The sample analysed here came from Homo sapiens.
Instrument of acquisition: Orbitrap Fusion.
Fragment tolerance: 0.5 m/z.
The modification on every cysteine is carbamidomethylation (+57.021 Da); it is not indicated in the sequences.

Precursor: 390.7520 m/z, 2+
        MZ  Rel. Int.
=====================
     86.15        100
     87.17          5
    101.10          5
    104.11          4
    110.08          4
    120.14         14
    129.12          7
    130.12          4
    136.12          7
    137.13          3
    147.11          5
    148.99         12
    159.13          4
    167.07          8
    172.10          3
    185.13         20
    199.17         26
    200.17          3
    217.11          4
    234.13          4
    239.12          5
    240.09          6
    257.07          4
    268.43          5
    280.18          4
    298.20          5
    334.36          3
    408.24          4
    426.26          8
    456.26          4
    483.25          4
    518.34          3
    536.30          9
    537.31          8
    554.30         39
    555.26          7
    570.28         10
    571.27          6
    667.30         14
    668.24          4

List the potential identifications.
1. LIANAIR[Label:13C(6)15N(4)] [0.99]

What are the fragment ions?
167.07 [y1-H2O], 185.13 [y1], 199.17 [a2], 536.30 [y5-H2O], 554.30 [y5], 555.26 [y5 iso1], 667.30 [y6], 668.24 [y6 iso1]

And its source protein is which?
[F-actin]-monooxygenase MICAL2 (MICAL2, O94851), residues 1534 to 1540.

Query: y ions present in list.
y1, y5 and y6.